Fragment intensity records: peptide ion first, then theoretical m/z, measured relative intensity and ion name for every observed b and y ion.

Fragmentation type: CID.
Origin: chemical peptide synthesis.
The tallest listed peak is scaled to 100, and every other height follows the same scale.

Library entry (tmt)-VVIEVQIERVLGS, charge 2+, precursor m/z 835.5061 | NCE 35
- 329.239:35 = b1
- 330.687:2 = y6 2+
- 428.307:35 = b2
- 531.325:19 = y5
- 541.391:22 = b3
- 648.398:53 = b9 2+
- 660.367:9 = y6
- 670.434:55 = b4
- 671.390:11 = y12 2+
- 697.932:32 = b10 2+
- 754.474:100 = b11 2+
- 769.502:29 = b5
- 773.452:15 = y7
- 782.985:74 = b12 2+
- 897.561:34 = b6
- 901.510:15 = y8
- 1000.579:40 = y9
- 1010.645:15 = b7
- 1129.621:34 = y10
- 1139.687:16 = b8
- 1242.705:41 = y11
- 1295.788:2 = b9
- 1341.774:55 = y12
- 1394.857:1 = b10

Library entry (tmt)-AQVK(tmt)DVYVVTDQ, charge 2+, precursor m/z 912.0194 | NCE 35
- 301.207:1 = b1
- 429.266:2 = b2
- 550.347:6 = b6 2+
- 561.288:1 = y5
- 631.879:21 = b7 2+
- 681.413:47 = b8 2+
- 724.351:2 = y6
- 730.948:41 = b9 2+
- 781.471:10 = b10 2+
- 823.420:4 = y7
- 838.985:100 = b11 2+
- 885.592:3 = b4
- 1000.619:6 = b5
- 1099.688:3 = b6
- 1262.751:3 = b7
- 1295.704:2 = y9
- 1361.819:3 = b8
- 1460.888:2 = b9
- 1676.962:1 = b11

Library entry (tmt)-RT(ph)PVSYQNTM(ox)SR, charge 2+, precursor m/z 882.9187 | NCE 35
- 262.151:1 = y2
- 376.671:3 = y6 2+
- 386.271:11 = b1
- 409.186:8 = y3
- 510.234:13 = y4
- 551.253:2 = y9 2+
- 567.285:4 = b2
- 571.284:1 = b7 2+
- 599.780:1 = y10 2+
- 624.277:6 = y5
- 628.305:2 = b8 2+
- 752.336:13 = y6
- 763.406:26 = b4
- 795.863:7 = b11 2+
- 915.399:14 = y7
- 1002.431:18 = y8
- 1013.502:3 = b6
- 1101.499:1 = y9
- 1141.560:4 = b7
- 1198.552:100 = y10
- 1255.603:2 = b8
- 1379.566:4 = y11
- 1503.686:1 = b10
- 1590.719:2 = b11

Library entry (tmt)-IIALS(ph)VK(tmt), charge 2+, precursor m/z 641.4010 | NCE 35
- 343.254:53 = b1
- 376.276:53 = y1
- 413.735:2 = y5 2+
- 456.338:49 = b2
- 470.278:2 = y6 2+
- 475.344:100 = y2
- 527.375:57 = b3
- 755.427:5 = y4
- 807.458:3 = b5
- 826.464:20 = y5
- 906.526:4 = b6
- 939.548:20 = y6

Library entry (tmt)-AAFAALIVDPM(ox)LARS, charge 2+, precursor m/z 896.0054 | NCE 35
- 301.207:2 = b1
- 372.244:4 = b2
- 519.313:6 = b3
- 590.350:8 = b4
- 661.387:13 = b5
- 690.360:75 = y6
- 774.471:28 = b6
- 805.387:3 = y7
- 843.484:7 = b14 2+
- 904.456:2 = y8
- 986.624:11 = b8
- 1017.540:4 = y9
- 1101.651:100 = b9
- 1130.624:4 = y10
- 1201.661:4 = y11
- 1272.698:3 = y12
- 1419.766:1 = y13
- 1490.804:1 = y14

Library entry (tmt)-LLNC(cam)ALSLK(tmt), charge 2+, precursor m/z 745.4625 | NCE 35
- 343.254:68 = b1
- 376.276:78 = y1
- 456.338:59 = b2
- 489.360:41 = y2
- 570.381:47 = b3
- 574.339:4 = y8 2+
- 576.392:100 = y3
- 689.476:70 = y4
- 730.412:42 = b4
- 760.513:39 = y5
- 801.449:52 = b5
- 914.533:70 = b6
- 920.544:46 = y6
- 1001.565:44 = b7
- 1034.587:96 = y7
- 1114.649:29 = b8
- 1147.671:91 = y8

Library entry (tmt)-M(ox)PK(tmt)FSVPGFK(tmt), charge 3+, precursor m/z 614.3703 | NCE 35
- 339.213:10 = y4 2+
- 376.276:8 = y1
- 377.206:10 = b1
- 416.262:1 = b3 2+
- 489.796:4 = b4 2+
- 523.344:6 = y2
- 533.312:20 = b5 2+
- 580.366:6 = y3
- 582.846:100 = b6 2+
- 659.883:2 = b8 2+
- 677.418:84 = y4
- 732.953:28 = y9 2+
- 733.418:26 = b9 2+
- 776.487:5 = y5
- 863.519:3 = y6
- 1010.587:1 = y7
- 1164.685:2 = b6

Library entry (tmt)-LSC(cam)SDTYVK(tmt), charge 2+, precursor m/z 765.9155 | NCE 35
- 343.254:17 = b1
- 376.276:35 = y1
- 430.286:10 = b2
- 475.344:18 = y2
- 590.317:9 = b3
- 638.407:15 = y3
- 677.349:8 = b4
- 739.455:99 = y4
- 792.376:100 = b5
- 854.482:10 = y5
- 893.424:12 = b6
- 941.514:16 = y6
- 1056.487:28 = b7
- 1101.545:14 = y7
- 1155.555:34 = b8
- 1188.577:47 = y8

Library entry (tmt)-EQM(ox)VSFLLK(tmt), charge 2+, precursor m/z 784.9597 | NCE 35
- 359.213:41 = b1
- 375.260:4 = y4 2+
- 376.276:100 = y1
- 487.271:42 = b2
- 489.360:64 = y2
- 602.444:48 = y3
- 634.307:33 = b3
- 733.375:31 = b4
- 749.512:39 = y4
- 820.407:22 = b5
- 836.544:80 = y5
- 935.613:38 = y6
- 967.476:18 = b6
- 1080.560:41 = b7
- 1082.648:11 = y7
- 1193.644:48 = b8
- 1210.707:20 = y8

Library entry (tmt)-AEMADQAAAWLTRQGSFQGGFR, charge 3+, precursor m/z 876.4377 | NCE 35
- 301.207:4 = b1
- 379.209:1 = y3
- 430.250:13 = b2
- 436.230:3 = y4
- 561.290:12 = b3
- 564.289:1 = y5
- 570.289:1 = y10 2+
- 620.813:2 = y11 2+
- 632.328:12 = b4
- 677.355:2 = y12 2+
- 711.357:3 = y6
- 747.354:46 = b5
- 770.394:3 = y13 2+
- 798.389:4 = y7
- 805.913:4 = y14 2+
- 822.922:12 = b13 2+
- 841.432:5 = y15 2+
- 855.411:33 = y8
- 886.951:2 = b14 2+
- 915.462:4 = b15 2+
- 940.979:100 = y17 2+
- 946.450:8 = b7
- 958.978:7 = b16 2+
- 983.469:11 = y9
- 998.493:10 = y18 2+
- 1017.487:10 = b8
- 1032.512:6 = b17 2+
- 1034.011:16 = y19 2+
- 1088.524:22 = b9
- 1096.541:10 = b18 2+
- 1099.532:29 = y20 2+
- 1125.052:5 = b19 2+
- 1139.570:2 = y10
- 1153.563:9 = b20 2+
- 1164.053:20 = y21 2+
- 1227.097:14 = b21 2+
- 1240.618:1 = y11
- 1274.604:3 = b10
- 1387.688:1 = b11

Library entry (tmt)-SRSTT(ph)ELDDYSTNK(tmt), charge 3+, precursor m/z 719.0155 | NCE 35
- 317.202:2 = b1
- 331.195:3 = b4 2+
- 339.703:4 = y4 2+
- 376.276:17 = y1
- 421.702:4 = b5 2+
- 473.303:14 = b2
- 486.223:16 = b6 2+
- 490.319:25 = y2
- 536.261:1 = y7 2+
- 542.766:23 = b7 2+
- 560.335:8 = b3
- 591.366:34 = y3
- 592.803:8 = y8 2+
- 600.279:66 = b8 2+
- 657.325:9 = y9 2+
- 657.792:100 = b9 2+
- 661.383:6 = b4
- 678.398:53 = y4
- 739.324:35 = b10 2+
- 747.832:1 = y10 2+
- 782.840:8 = b11 2+
- 798.356:2 = y11 2+
- 833.364:6 = b12 2+
- 841.462:62 = y5
- 842.397:26 = b5
- 890.385:13 = b13 2+
- 919.922:5 = y13 2+
- 956.489:34 = y6
- 971.440:1 = b6
- 1071.516:16 = y7
- 1184.600:12 = y8
- 1313.642:9 = y9
- 1314.578:7 = b9

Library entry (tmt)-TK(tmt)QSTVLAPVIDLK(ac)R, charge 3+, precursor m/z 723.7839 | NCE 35
- 229.658:2 = y3 2+
- 331.218:2 = b1
- 344.742:1 = b2 2+
- 345.224:1 = y2
- 408.771:3 = b3 2+
- 441.774:6 = y7 2+
- 452.287:8 = b4 2+
- 458.309:21 = y3
- 477.293:2 = y8 2+
- 502.811:32 = b5 2+
- 552.345:54 = b6 2+
- 573.336:4 = y4
- 608.887:79 = b7 2+
- 644.405:100 = b8 2+
- 686.420:11 = y5
- 688.476:2 = b2
- 692.932:4 = b9 2+
- 742.466:5 = b10 2+
- 785.488:4 = y6
- 799.008:2 = b11 2+
- 856.522:27 = b12 2+
- 882.541:67 = y7
- 903.566:1 = b4
- 913.064:2 = b13 2+
- 920.067:3 = y14 2+
- 953.578:21 = y8
- 998.116:4 = b14 2+
- 1004.614:1 = b5
- 1066.662:15 = y9
- 1103.682:3 = b6
- 1165.730:4 = y10
- 1216.767:3 = b7
- 1266.778:1 = y11
- 1287.804:8 = b8